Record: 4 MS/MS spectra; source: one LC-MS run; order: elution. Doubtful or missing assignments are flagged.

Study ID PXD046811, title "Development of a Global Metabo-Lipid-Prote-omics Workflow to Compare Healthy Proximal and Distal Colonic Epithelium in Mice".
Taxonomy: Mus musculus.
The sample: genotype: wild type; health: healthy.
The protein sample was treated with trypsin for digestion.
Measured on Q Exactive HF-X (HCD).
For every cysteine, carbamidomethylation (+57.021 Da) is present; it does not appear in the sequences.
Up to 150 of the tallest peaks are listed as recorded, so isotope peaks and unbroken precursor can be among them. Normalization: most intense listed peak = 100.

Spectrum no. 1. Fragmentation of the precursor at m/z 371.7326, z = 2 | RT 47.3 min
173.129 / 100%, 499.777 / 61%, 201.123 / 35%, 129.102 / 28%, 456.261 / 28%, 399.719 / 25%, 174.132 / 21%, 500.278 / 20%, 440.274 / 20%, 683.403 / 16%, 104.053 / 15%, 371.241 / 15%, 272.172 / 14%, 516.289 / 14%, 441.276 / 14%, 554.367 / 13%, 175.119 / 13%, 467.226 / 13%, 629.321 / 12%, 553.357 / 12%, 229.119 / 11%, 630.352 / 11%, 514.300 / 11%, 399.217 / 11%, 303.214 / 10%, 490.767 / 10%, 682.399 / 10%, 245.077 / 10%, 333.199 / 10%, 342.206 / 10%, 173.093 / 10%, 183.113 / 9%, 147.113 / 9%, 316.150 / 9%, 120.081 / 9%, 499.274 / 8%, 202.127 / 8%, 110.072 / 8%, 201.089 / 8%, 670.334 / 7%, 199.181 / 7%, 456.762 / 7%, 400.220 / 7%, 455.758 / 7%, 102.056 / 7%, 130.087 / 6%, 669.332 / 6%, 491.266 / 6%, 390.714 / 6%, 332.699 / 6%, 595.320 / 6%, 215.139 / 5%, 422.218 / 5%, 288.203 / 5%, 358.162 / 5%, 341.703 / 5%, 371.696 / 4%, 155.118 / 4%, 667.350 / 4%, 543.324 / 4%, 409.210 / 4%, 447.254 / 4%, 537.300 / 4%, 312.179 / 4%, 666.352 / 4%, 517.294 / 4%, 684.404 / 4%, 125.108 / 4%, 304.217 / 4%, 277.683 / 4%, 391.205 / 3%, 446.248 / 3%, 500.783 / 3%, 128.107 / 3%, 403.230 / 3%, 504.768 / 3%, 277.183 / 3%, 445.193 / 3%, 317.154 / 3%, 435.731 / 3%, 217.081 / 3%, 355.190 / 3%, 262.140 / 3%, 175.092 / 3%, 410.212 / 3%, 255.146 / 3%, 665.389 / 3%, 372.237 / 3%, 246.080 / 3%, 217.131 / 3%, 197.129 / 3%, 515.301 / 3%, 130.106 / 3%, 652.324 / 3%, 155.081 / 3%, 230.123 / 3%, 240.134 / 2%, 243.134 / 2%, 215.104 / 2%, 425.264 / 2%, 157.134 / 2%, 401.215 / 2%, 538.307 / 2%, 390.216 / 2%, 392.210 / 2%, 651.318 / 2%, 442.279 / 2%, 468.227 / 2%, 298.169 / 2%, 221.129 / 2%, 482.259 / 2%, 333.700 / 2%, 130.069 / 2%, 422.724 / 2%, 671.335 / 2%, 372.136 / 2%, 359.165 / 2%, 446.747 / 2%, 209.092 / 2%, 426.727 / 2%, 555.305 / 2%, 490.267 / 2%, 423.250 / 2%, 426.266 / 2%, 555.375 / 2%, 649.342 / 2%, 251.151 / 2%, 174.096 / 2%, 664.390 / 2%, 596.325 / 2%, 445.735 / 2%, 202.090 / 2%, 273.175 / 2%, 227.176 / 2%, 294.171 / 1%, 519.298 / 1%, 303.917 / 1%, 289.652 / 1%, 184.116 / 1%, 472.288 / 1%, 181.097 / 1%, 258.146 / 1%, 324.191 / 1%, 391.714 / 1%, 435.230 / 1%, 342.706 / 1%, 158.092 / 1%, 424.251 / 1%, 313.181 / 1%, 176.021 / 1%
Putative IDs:
* KAATVPR: 75%
* AKASPLR: 10%
Different peptides fit this precursor.
Assignments (best match): y1-NH3 = 158.092, y1 = 175.119, b2-NH3 = 183.113, b2-NH3 isotope = 184.116, y2-NH3 = 255.146, y2 = 272.172, y2 isotope = 273.175, y4 = 472.288, y5 = 543.324

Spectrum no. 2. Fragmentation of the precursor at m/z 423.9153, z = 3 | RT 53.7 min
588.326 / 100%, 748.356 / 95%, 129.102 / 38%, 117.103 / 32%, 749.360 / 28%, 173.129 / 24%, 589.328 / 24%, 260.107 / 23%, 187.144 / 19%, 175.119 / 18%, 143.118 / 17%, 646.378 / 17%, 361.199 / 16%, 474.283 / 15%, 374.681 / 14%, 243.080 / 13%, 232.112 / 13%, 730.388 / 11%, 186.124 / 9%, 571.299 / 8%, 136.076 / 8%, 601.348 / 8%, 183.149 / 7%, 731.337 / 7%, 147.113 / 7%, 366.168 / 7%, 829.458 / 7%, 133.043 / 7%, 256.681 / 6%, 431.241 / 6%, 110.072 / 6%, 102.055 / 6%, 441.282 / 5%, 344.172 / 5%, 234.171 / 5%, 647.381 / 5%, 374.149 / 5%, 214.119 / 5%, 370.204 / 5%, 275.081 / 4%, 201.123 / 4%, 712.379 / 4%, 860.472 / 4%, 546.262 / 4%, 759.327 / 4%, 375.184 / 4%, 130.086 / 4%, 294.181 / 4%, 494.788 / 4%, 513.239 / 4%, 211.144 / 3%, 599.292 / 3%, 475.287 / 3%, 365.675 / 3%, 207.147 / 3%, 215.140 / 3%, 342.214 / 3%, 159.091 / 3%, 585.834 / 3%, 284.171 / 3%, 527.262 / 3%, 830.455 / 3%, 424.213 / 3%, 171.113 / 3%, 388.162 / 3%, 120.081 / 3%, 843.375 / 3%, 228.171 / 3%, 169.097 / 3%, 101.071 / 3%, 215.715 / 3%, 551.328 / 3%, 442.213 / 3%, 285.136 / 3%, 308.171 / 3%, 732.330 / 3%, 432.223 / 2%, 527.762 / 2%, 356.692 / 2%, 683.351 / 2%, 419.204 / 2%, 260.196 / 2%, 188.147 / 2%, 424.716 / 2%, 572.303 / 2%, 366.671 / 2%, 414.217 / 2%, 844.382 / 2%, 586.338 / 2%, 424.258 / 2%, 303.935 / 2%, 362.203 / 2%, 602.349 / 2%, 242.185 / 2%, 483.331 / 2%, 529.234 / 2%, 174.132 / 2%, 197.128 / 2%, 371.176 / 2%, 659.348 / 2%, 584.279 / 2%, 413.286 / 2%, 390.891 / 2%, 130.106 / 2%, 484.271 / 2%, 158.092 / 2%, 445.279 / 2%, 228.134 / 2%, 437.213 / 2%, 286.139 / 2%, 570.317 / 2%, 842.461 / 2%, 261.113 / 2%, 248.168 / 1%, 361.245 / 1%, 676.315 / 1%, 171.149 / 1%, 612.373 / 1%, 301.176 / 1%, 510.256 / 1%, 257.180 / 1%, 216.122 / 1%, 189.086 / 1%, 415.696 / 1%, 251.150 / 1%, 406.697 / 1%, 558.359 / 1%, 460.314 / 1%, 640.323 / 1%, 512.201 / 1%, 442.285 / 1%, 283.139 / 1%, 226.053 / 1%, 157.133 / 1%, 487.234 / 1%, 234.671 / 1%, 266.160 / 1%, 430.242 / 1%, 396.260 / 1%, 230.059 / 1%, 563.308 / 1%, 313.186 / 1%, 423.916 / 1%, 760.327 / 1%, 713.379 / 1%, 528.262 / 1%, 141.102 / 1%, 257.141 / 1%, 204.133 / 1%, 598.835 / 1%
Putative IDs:
* VKNVVEGIHFK: 90%
Molecular formula: C59H96N16O15 | Precursor mass error: -0.0 ppm | From protein: Desmoglein-2 (Dsg2, O55111) | Order taken from the database: G7-I8
Assignments: immonium E = 102.055, immonium H = 110.072, immonium F = 120.081, y1-H2O = 129.102, y1-NH3 = 130.086, y1-H2O isotope = 130.106, y1 = 147.113, b2-NH3 = 211.144, y3++ = 216.122, b2 = 228.171, y2 = 294.181, y5++ = 301.176, b3 = 342.214, y6-H2O++ = 356.692, y10+++ = 390.891, a4 = 413.286, y3-NH3 = 414.217, precursor+++ = 423.916, y3 = 431.241, b4 = 441.282, b4 isotope = 442.285, y10++ = 585.834, y10++ isotope = 586.338, y5 = 601.348, y5 isotope = 602.349, y6-H2O = 712.379, y6-H2O isotope = 713.379, y6 = 730.388, y7 = 829.458, y7 isotope = 830.455

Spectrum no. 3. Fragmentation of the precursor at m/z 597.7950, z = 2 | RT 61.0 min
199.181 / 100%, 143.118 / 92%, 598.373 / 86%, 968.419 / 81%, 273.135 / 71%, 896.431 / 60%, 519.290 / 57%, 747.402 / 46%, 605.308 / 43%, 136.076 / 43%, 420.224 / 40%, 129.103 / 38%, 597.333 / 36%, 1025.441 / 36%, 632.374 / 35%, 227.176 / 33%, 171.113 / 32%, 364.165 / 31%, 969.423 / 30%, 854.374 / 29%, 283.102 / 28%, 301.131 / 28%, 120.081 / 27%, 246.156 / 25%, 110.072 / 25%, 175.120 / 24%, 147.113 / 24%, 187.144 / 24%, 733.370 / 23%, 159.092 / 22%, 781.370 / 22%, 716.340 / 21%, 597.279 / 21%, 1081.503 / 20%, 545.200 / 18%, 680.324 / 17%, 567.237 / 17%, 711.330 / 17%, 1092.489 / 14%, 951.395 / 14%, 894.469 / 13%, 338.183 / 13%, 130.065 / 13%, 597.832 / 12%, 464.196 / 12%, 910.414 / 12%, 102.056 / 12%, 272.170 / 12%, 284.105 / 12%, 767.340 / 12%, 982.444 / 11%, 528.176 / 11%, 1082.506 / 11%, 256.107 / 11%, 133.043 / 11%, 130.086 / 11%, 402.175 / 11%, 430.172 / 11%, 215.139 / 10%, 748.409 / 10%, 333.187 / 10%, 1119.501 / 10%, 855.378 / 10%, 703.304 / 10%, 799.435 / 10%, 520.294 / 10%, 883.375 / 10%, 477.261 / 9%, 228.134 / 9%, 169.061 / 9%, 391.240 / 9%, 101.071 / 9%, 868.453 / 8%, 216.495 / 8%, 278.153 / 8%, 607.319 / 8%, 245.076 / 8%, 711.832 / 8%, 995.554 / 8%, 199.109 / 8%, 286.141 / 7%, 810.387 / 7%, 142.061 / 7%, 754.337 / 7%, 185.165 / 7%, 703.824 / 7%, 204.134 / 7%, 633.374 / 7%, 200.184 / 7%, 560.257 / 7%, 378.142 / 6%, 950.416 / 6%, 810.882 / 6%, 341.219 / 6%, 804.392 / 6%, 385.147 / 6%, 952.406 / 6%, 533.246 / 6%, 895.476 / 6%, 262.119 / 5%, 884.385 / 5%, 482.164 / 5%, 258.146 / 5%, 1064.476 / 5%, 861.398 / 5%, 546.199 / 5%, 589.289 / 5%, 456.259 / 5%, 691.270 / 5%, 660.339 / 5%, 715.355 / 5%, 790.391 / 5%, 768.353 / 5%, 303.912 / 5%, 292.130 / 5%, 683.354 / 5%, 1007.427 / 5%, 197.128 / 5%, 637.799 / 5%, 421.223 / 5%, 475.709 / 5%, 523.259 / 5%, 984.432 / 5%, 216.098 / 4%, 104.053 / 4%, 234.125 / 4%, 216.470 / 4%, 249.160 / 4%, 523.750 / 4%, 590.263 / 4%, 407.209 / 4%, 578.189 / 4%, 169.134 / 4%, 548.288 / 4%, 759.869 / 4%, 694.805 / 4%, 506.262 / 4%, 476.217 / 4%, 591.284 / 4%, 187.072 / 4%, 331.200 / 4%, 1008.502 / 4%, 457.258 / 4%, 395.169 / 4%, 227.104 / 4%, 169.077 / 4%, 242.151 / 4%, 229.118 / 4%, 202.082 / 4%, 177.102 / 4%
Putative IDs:
* ILNSCTDLMK: 99%
Molecular formula: C49H87N13O17S2 | Precursor mass error: -2.5 ppm | From protein: Huntingtin-interacting protein 1-related protein (Hip1r, Q9JKY5) | Order taken from the database: none
Assignments: immonium M = 104.053, y1-H2O = 129.103, y1-NH3 = 130.086, immonium C(cam) = 133.043, y1 = 147.113, a2 = 199.181, a2 isotope = 200.184, b2 = 227.176, y2 = 278.153, b3 = 341.219, y3 = 391.240, y8-H2O++ = 475.709, y4 = 506.262, precursor-NH3++ = 589.289, y5 = 607.319, y6 = 767.340, y7 = 854.374, y7 isotope = 855.378, y8-H2O = 950.416, y8-NH3 = 951.395, y8-NH3 isotope = 952.406, y8 = 968.419, y8 isotope = 969.423, y9-NH3 = 1064.476, y9 = 1081.503, y9 isotope = 1082.506

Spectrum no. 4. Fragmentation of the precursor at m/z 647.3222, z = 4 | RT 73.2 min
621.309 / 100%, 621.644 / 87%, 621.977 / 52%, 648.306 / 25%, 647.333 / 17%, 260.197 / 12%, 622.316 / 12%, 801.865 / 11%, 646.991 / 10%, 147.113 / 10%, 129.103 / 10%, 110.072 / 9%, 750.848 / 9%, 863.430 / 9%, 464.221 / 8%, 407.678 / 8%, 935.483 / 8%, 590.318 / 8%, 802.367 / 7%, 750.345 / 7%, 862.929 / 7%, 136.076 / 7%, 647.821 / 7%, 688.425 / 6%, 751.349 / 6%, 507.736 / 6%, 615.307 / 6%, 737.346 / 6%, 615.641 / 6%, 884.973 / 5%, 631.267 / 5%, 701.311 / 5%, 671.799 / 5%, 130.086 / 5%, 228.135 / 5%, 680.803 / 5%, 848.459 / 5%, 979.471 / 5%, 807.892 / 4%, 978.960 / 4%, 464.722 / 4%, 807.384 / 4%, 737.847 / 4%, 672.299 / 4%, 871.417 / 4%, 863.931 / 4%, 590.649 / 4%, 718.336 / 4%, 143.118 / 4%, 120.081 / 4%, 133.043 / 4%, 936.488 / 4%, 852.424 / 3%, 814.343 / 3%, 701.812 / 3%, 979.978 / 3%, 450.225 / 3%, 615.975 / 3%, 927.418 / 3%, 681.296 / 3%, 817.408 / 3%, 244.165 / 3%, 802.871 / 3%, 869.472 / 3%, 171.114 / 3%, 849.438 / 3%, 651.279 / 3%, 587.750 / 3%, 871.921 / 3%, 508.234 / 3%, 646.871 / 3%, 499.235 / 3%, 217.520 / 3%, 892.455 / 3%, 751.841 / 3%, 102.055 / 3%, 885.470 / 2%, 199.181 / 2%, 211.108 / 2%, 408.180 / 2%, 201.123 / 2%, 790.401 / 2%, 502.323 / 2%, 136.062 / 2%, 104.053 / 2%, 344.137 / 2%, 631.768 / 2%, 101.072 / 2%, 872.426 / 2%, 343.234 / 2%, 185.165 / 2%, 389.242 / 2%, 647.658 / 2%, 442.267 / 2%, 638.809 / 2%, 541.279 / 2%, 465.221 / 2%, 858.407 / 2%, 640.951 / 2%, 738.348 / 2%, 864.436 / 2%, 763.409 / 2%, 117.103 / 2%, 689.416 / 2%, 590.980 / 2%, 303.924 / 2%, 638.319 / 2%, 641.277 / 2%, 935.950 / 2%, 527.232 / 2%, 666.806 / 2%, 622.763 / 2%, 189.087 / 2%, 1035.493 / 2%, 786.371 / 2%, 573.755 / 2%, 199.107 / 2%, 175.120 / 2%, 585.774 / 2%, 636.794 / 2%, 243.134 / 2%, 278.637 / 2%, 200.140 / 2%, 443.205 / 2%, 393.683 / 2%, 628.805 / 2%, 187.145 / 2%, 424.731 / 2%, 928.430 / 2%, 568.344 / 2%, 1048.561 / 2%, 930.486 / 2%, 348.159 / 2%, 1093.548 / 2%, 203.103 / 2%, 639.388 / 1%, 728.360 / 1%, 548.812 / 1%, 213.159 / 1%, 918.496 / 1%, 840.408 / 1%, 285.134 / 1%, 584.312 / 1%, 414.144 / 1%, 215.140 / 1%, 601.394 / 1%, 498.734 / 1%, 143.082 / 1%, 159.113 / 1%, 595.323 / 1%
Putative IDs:
* VQTSTLSQQLVEMEAERDHAASR: 90%
Molecular formula: C105H176N34O40S | Precursor mass error: +3.6 ppm | From protein: Rootletin (Crocc, Q8CJ40) | Order taken from the database: V1-Q2, T3-T5, S7-Q8, M13-D18, A20-S22
Assignments: immonium Q = 101.072, immonium E = 102.055, immonium M = 104.053, immonium H = 110.072, y1 = 175.120, a2 = 200.140, b2-NH3 = 211.108, b2 = 228.135, y5 = 541.279, y11++ = 636.794, y12++ = 701.311, y12++ isotope = 701.812, b19+++ = 728.360, y13++ = 750.848, y13++ isotope = 751.349, y14++ = 807.384, y14++ isotope = 807.892, y15++ = 871.417, y15++ isotope = 871.921, y15++ 2nd isotope = 872.426, y17++ = 978.960, y17++ isotope = 979.471, y17++ 2nd isotope = 979.978, y18++ = 1035.493